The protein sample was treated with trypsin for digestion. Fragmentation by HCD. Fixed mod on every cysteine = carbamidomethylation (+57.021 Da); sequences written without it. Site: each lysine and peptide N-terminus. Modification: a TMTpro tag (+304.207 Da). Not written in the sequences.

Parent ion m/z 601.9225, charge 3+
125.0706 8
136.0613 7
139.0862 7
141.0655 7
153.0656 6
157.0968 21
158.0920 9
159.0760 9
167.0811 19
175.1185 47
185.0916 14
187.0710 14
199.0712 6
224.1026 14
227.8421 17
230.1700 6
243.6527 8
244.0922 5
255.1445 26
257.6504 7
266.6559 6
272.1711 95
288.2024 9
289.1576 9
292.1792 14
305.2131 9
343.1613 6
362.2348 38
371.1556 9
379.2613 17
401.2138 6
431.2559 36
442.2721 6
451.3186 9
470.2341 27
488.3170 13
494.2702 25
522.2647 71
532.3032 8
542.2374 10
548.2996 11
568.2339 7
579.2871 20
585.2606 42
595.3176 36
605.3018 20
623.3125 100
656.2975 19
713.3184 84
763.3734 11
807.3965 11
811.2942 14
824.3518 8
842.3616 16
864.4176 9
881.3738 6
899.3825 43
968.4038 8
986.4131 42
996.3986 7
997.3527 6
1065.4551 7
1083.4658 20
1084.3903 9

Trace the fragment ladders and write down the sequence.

Precursor (3+) at m/z 601.9225: neutral mass 1802.746 Da.

In the y series, reading runs from the C-terminus and begins at water plus a proton (19.018):
y1 175.1185: +156.1007 = R
y2 272.1711: +97.0526 = P
y3 401.2138: +129.0427 = E
y? 811.2942: +410.0804 = a gap, not read here
y? 997.3527: +186.0585 = a gap, perhaps A + D, or E + G
y? 1084.3903: +87.0376 = S
From the last y ion up to MH+: 719.36 = a gap, not read here

Take a proton (1.007) as the start and read the b series from the N-terminus:
b1 362.2348: +361.2275 = G with the terminal +304.21
b2 522.2647: +160.0299 = C(+57.02)
b3 623.3125: +101.0478 = T
b5 807.3965: +184.0840 = a gap, perhaps P + S
b6 864.4176: +57.0211 = G

Given the precursor mass, the b ion at 623.3125 and the y ion at 1084.3903 break bonds that are 97.06 apart: P
Given the precursor mass, the b ion at 864.4176 and the y ion at 811.2942 break bonds that are 129.05 apart: E

Putting the steps together: GCTPSGE[gap 410.0804]EPR. This is not a full sequence.

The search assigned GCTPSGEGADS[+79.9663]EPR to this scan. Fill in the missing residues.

The gap of 410.0804 is GADS[+79.9663], calculated 410.084.
Calculated mass 1802.747 Da; observed 1802.746 Da.

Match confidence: very high, 99%
Peak annotations: y1+ = 175.1185; y2+ = 272.1711; y3+ = 401.2138; y7+ = 811.2942; y9+ = 997.3527; y10+ = 1084.3903; b1+ = 362.2348; b2+ = 522.2647; b3+ = 623.3125; b5+ = 807.3965; b6+ = 864.4176; y1-NH3+ = 158.0920; y2-NH3+ = 255.1445; y4-H3PO4+ = 470.2341; y5-H3PO4+ = 585.2606; y6-H3PO4+ = 656.2975; y7-H3PO4+ = 713.3184; y8-H3PO4+ = 842.3616; y9-H3PO4+ = 899.3825; y10-H3PO4+ = 986.4131; y11-H3PO4+ = 1083.4658; y11-H3PO4++ = 542.2374; b3-H2O+ = 605.3018; a2+ = 494.2702; a3+ = 595.3176; internal-PS-CO = 157.0968; internal-GE-CO = 159.0760; internal-PS-H2O = 167.0811; internal-PS = 185.0916; internal-GE = 187.0710; internal-GEG = 244.0922; internal-TPSG = 343.1613; internal-PSGE = 371.1556; cleaved tag = 305.2131